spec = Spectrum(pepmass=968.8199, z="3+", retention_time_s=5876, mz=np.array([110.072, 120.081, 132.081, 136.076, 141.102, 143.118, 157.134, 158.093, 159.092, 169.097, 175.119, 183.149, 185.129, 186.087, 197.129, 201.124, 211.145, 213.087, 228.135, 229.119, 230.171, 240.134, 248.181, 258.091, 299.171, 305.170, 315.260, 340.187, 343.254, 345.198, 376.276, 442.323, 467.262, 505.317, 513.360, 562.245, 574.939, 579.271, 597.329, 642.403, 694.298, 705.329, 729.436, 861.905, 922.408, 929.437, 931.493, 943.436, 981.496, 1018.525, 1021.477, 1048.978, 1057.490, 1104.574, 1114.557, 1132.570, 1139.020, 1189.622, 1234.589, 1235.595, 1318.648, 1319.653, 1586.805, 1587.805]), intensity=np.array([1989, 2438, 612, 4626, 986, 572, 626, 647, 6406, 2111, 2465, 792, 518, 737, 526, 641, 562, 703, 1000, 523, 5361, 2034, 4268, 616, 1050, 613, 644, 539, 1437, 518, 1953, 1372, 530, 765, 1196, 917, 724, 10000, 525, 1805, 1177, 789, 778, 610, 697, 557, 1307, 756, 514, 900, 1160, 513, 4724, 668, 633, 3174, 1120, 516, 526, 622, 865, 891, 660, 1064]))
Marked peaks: 175.119 y1 | 579.271 y4 | 694.298 y5 | 922.408 y7 | 1021.477 y8 | 1234.589 y10 | 1586.805 y14 | 343.254 b1 | 442.323 b2 | 513.360 b3 | 642.403 b4 | 729.436 b5 | 931.493 b7 | 1018.525 b8 | 1132.570 b9 | 1318.648 b10 | 158.093 y1-NH3 | 562.245 y4-NH3 | 1114.557 b9-H2O | 315.260 a1 | 1104.574 a9 | 141.102 int. PA-CO | 157.134 int. AL-CO | 169.097 int. PA | 185.129 int. AL | 201.124 int. ID-CO | 213.087 int. DP | 228.135 int. LN | 229.119 int. ID | 240.134 int. PAA | 258.091 int. PC(+57.02) | 299.171 int. ALN | 467.262 int. PAALN | 120.081 imm(F) | 159.092 imm(W) | 230.171 tag ion | 1235.595 y10 13C | 1319.653 b10 13C | 1587.805 y14 13C
Top candidate: (+229.16)-IVAESSDSNWPAALNVVIDDPC(+57.02)FR (prob. 0.99)
Modified residues: a TMT 6/10/11-plex tag on the N-terminus and carbamidomethylation on C22
Mass error: +1.8 ppm
Intensity explained: 67%
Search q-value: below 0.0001
Observed mass: 2903.438 Da
Order not fixed by the main ion series: S6-D7, P11-L14, N15-V16, I18-D19, P21-F23

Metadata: Derived from Synechococcus elongatus PCC 7942 = FACHB-805. Sample details: strain: PCC 7942; method: TMT labelling, nanoLC-MS/MS Q Exactive HF-X, HCD DDA; mixed conditions: uninduced, 2 h induced, 4 h induced degron system (3 replicates each). Protease: trypsin.